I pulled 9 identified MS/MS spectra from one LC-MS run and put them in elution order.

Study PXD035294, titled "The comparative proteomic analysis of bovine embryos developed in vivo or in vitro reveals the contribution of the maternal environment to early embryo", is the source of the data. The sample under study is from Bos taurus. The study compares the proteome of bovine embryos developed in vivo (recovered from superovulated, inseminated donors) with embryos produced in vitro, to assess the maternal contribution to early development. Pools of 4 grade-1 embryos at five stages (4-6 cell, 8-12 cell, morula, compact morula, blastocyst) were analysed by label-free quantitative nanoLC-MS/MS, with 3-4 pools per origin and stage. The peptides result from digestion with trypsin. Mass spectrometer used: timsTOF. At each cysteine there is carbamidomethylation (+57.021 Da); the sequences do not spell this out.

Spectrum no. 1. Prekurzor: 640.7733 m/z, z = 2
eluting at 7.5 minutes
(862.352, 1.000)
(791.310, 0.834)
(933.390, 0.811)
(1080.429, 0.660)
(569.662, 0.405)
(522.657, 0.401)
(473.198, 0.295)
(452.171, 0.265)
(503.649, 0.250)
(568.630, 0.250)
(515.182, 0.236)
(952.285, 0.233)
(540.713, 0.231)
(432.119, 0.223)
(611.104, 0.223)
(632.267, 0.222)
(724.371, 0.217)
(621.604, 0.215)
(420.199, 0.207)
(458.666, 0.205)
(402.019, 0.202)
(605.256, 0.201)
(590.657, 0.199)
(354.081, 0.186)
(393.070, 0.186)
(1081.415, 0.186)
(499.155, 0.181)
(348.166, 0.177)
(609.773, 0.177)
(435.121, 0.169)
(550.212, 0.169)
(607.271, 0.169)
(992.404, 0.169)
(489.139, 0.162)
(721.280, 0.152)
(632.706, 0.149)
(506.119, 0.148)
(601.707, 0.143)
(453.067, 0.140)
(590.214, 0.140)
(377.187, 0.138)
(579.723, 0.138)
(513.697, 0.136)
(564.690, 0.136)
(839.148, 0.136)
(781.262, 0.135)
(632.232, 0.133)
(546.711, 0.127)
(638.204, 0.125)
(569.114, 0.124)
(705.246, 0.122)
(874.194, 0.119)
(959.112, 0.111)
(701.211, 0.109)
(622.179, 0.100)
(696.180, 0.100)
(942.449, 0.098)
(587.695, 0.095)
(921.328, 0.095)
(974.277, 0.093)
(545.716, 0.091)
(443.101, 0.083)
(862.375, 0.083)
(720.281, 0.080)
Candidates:
1. SLM(ox)AAADNDGDGK (99%)
Monoisotopic mass: 1279.5350 Da; Backbone bonds with an ion: 6 of 12; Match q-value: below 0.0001; From protein: Parvalbumin (OCM, A0AAA9S2U4); Order not shown by the fragments: S1-L2, N8-K13
Peak annotations: y(5)-H2O (473.198) | y(11)(2+) (540.713) | y(6) (605.256) | prec-NH3(2+) (632.267) | y(7) (720.281) | y(8) (791.310) | y(9) (862.352) | y(10) (933.390) | y(11) (1080.429)

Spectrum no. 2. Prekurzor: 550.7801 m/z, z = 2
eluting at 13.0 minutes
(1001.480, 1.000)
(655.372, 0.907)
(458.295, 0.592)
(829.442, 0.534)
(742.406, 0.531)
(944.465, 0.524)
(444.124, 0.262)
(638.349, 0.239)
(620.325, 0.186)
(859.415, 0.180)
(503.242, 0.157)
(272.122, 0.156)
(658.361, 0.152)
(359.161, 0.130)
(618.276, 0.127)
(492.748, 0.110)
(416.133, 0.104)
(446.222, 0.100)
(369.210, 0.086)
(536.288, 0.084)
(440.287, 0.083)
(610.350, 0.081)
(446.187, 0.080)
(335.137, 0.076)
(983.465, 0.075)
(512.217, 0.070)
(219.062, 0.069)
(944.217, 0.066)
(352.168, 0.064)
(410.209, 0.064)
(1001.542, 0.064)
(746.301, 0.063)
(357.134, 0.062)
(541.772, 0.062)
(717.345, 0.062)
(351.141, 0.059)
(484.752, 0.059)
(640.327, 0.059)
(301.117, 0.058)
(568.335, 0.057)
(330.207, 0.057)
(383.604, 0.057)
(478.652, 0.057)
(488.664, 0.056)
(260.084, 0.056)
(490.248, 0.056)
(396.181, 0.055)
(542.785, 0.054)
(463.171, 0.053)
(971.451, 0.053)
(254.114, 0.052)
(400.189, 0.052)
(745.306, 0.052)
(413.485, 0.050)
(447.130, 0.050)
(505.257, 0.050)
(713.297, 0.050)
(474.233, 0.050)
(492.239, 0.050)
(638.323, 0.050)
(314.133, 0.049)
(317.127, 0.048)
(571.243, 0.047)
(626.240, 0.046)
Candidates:
1. LQAAVDGPSDK (90%)
Monoisotopic mass: 1099.5510 Da; Backbone bonds with an ion: 5 of 10; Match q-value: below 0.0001; From protein: B-cell receptor-associated protein (BCAP31, Q5E9F1); Order not shown by the fragments: L1-Q2, P8-K11
Peak annotations: y(4) (446.222) | y(5) (503.242) | prec-H2O(2+) (541.772) | y(6) (618.276) | b(7)-NH3 (638.323) | y(7) (717.345) | y(9) (859.415)

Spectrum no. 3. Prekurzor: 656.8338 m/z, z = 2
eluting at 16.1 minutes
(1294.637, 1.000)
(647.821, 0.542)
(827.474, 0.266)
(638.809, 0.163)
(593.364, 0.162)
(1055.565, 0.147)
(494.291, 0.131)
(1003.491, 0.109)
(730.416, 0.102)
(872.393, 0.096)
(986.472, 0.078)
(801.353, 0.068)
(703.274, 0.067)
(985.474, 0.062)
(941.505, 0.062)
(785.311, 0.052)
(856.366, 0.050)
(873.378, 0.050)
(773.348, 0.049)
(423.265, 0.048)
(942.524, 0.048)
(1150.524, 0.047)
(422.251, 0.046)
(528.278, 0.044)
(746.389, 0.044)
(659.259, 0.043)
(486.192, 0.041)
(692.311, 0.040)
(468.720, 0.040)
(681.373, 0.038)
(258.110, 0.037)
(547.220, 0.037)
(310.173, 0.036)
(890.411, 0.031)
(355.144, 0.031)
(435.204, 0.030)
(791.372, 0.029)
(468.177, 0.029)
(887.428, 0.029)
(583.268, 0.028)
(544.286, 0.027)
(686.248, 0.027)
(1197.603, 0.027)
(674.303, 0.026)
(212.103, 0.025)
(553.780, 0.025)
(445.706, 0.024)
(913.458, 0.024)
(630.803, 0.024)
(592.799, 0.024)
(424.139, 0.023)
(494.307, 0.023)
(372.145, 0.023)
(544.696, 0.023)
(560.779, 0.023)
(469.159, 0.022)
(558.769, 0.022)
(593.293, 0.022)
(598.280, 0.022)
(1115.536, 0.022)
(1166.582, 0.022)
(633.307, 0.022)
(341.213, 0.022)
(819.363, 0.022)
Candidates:
1. QENNPHVALYK (99%)
Monoisotopic mass: 1311.6571 Da; Backbone bonds with an ion: 9 of 10; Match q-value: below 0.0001; From protein: Hypoxia up-regulated protein 1 (HYOU1, A0A3Q1MJM1); Order not shown by the fragments: Y10-K11
Peak annotations: int(NP) (212.103) | b(2) (258.110) | y(2) (310.173) | b(3) (372.145) | y(3) (423.265) | b(8)(2+) (445.706) | b(4)-H2O (468.177) | b(4)-NH3 (469.159) | b(4) (486.192) | y(4) (494.291) | y(9)(2+) (528.278) | y(10)(2+) (592.799) | y(5) (593.364) | prec-H2O(2+) (647.821) | b(6)-NH3 (703.274) | y(6) (730.416) | a(7) (791.372) | b(7)-H2O (801.353) | b(7) (819.363) | y(7) (827.474) | b(8)-H2O (872.393) | b(8)-NH3 (873.378) | b(8) (890.411) | y(8) (941.505) | b(9)-H2O (985.474) | b(9)-NH3 (986.472) | b(9) (1003.491) | y(9) (1055.565) | y(10)-H2O (1166.582)

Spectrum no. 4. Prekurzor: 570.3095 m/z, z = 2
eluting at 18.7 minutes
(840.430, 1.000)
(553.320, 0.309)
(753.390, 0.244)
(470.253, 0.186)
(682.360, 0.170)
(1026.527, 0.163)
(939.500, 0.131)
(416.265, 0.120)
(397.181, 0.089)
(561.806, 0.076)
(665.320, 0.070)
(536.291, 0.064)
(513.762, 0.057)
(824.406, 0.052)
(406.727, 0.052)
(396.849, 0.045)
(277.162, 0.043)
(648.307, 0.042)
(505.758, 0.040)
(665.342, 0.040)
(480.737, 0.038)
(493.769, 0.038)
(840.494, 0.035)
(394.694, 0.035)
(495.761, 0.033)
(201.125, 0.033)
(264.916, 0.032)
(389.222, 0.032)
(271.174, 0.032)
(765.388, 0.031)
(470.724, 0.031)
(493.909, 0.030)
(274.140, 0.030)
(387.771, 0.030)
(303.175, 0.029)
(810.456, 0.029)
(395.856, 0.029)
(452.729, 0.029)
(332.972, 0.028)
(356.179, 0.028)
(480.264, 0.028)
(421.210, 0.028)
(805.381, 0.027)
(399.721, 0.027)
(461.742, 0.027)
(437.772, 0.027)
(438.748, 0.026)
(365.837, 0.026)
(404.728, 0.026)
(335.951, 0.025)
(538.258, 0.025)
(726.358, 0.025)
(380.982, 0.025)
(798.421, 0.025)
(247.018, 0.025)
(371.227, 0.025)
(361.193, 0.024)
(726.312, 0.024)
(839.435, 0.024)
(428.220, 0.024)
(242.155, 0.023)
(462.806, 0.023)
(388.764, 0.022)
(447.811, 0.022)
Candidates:
1. ISVSRSTSFR (85%)
Monoisotopic mass: 1138.6095 Da; Backbone bonds with an ion: 4 of 9; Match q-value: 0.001; Order not shown by the fragments: R5-R10
Peak annotations: b(2) (201.125) | int(SVS) (274.140) | y(8)-NH3(2+) (461.742) | y(8)(2+) (470.253) | y(9)(2+) (513.762) | prec-NH3(2+) (561.806) | y(6) (753.390) | y(7) (840.430) | y(8) (939.500) | y(9) (1026.527)

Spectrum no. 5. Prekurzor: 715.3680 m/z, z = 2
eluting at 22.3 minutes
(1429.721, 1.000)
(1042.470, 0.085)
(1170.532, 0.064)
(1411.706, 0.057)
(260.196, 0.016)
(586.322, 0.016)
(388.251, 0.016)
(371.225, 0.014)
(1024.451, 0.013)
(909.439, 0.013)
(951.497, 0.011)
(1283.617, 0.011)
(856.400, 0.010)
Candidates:
1. EELERQAADQIK (90%)
Monoisotopic mass: 1428.7209 Da; Backbone bonds with an ion: 5 of 11; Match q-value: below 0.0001; From protein: Ezrin (EZR, P31976); Order not shown by the fragments: L3-A7, A8-D9
Peak annotations: y(2) (260.196) | y(3)-NH3 (371.225) | y(3) (388.251) | y(10)(2+) (586.322) | b(7) (856.400) | b(8)-H2O (909.439) | b(9)-H2O (1024.451) | b(9) (1042.470) | b(10) (1170.532) | b(11) (1283.617) | prec (1429.721)

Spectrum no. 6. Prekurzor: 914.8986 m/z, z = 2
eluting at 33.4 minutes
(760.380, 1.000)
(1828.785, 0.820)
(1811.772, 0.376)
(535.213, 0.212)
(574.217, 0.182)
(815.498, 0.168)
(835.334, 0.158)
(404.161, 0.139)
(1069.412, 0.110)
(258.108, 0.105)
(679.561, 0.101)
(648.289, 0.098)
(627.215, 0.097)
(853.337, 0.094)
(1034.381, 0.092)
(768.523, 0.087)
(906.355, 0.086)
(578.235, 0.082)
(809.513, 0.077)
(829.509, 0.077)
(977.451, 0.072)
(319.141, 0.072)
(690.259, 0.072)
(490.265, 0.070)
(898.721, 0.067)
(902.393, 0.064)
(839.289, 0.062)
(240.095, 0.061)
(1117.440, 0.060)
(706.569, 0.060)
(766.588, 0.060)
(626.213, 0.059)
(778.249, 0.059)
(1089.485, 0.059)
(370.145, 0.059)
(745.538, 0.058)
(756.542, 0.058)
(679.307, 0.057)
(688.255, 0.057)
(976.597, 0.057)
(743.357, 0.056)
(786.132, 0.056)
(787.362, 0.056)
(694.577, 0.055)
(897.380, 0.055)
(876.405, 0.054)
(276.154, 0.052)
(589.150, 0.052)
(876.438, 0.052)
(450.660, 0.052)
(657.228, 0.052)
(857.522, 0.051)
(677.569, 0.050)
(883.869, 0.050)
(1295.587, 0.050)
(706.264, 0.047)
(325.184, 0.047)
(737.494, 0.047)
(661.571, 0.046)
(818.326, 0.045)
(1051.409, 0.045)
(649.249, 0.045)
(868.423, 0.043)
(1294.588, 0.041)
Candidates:
1. EQYNGNFTDPSSVNEK (90%)
Monoisotopic mass: 1827.7911 Da; Backbone bonds with an ion: 5 of 15; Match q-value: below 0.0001; From protein: Vacuole membrane protein 1 (VMP1, Q0VCK9); Order not shown by the fragments: E1-Q2, Y3-N4, G5-F7, T8-D9, P10-N14, E15-K16
Peak annotations: b(2)-H2O (240.095) | b(2) (258.108) | y(2) (276.154) | int(GNF) (319.141) | b(4) (535.213) | b(5)-H2O (574.217) | y(7)-NH3 (743.357) | y(7) (760.380) | b(7)-H2O (835.334) | b(7) (853.337) | b(9)-H2O (1051.409) | b(9) (1069.412) | y(12) (1294.588) | y(12) isotope (1295.587) | prec (1828.785)

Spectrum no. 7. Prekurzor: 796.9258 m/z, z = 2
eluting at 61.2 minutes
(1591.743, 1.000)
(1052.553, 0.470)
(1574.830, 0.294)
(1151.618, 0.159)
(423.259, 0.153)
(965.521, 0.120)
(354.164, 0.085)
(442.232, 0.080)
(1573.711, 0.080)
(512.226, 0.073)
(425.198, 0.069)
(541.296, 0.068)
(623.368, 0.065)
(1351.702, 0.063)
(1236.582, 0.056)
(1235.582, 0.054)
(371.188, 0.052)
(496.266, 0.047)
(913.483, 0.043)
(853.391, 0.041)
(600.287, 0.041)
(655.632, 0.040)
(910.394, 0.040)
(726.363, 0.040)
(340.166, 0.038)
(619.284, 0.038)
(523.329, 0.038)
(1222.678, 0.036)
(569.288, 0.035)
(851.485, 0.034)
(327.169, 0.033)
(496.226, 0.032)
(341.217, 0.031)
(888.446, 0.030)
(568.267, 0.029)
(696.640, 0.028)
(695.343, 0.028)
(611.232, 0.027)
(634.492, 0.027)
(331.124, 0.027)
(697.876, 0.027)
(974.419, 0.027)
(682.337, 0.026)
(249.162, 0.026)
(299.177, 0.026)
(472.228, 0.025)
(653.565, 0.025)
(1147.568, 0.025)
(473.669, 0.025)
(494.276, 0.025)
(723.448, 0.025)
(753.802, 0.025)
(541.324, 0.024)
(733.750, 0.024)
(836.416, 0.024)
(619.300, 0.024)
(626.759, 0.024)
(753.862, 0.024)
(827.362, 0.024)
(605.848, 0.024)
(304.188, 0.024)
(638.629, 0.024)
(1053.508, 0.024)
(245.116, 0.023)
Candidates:
1. QLEAVSDQVTVLYK (99%)
Monoisotopic mass: 1591.8457 Da; Backbone bonds with an ion: 7 of 13; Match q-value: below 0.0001; From protein: Ubiquinone biosynthesis monooxygenase COQ6, mitochondrial (COQ6, Q2KIL4); Order not shown by the fragments: Q1-L2, D7-V9, T10-V11, L12-K14
Peak annotations: int(SDQ) (331.124) | b(3)-NH3 (354.164) | b(3) (371.188) | y(3) (423.259) | b(4)-NH3 (425.198) | b(4) (442.232) | b(5) (541.296) | y(5) (623.368) | b(8)-H2O (853.391) | y(8) (965.521) | y(9) (1052.553) | b(10)-H2O (1053.508) | y(10) (1151.618) | y(11) (1222.678) | y(12) (1351.702)

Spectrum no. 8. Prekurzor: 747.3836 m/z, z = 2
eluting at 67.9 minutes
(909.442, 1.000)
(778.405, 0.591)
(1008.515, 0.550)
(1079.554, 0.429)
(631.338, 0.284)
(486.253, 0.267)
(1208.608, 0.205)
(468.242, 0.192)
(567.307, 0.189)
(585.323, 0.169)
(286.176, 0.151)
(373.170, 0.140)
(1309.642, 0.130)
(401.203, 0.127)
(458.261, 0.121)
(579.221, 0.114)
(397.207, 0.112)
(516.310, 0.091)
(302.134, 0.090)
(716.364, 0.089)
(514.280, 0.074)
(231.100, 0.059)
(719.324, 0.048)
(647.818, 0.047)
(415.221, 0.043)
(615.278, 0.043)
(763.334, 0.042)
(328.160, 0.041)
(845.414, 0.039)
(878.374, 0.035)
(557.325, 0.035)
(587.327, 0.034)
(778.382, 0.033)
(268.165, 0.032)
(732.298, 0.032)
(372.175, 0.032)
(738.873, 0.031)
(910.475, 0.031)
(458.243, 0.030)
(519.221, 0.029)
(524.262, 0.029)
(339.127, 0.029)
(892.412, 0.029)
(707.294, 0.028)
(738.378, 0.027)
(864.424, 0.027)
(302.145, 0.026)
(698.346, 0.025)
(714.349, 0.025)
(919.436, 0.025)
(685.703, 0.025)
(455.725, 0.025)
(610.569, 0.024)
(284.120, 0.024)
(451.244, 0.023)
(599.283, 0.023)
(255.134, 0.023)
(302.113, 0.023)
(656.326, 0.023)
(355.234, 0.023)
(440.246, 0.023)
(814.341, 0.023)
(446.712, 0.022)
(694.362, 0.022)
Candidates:
1. ALTEAVMFDNAIAK (99%)
Monoisotopic mass: 1492.7596 Da; Backbone bonds with an ion: 8 of 13; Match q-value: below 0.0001; Order not shown by the fragments: A1-L2, N10-K14
Peak annotations: b(3)-H2O (268.165) | b(3) (286.176) | int(TEA) (302.134) | b(4)-H2O (397.207) | int(TEAV) (401.203) | b(4) (415.221) | y(8)-NH3(2+) (446.712) | a(5) (458.261) | b(5)-H2O (468.242) | b(5) (486.253) | y(5) (516.310) | a(6) (557.325) | b(6)-H2O (567.307) | b(6) (585.323) | y(6) (631.338) | b(7)-H2O (698.346) | b(7) (716.364) | prec-H2O(2+) (738.378) | prec-NH3(2+) (738.873) | y(7) (778.405) | b(8)-H2O (845.414) | y(8)-NH3 (892.412) | y(8) (909.442) | y(9) (1008.515) | y(10) (1079.554) | y(11) (1208.608) | y(12) (1309.642)

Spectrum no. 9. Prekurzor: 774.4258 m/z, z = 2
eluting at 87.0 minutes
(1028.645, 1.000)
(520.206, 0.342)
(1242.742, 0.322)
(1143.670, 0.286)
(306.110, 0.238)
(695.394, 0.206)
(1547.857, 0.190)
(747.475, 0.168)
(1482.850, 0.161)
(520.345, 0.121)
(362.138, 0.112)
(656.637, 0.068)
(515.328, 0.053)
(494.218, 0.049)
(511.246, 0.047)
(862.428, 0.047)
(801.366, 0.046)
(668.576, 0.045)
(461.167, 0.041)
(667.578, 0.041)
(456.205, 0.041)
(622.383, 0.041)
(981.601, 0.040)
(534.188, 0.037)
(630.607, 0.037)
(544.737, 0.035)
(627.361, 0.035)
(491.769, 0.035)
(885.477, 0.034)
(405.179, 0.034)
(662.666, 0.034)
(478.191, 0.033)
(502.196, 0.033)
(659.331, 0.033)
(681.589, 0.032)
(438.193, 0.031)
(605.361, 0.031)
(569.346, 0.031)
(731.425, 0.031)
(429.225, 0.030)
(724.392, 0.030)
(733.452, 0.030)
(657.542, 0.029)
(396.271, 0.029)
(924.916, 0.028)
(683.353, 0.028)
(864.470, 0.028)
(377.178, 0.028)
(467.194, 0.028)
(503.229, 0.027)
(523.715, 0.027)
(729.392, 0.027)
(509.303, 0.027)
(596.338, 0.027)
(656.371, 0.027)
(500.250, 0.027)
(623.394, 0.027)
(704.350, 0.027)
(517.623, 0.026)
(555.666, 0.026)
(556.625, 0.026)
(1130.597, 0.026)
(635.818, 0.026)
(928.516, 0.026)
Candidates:
1. SAM(ox)VDPAINLLFLK (90%)
Monoisotopic mass: 1546.8429 Da; Backbone bonds with an ion: 6 of 13; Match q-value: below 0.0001; From protein: Pre-mRNA-splicing regulator WTAP (WTAP, F1MN80); Order not shown by the fragments: S1-A2, P6-I8, N9-L10, L11-K14
Peak annotations: b(3) (306.110) | int(M(ox)VD) (362.138) | b(4) (405.179) | b(5)-CH4SO (456.205) | b(5)-H2O (502.196) | int(PAINL) (509.303) | b(5) (520.206) | y(4) (520.345) | y(12)(2+) (695.394) | y(6) (747.475) | y(9) (1028.645) | y(10) (1143.670) | y(11) (1242.742)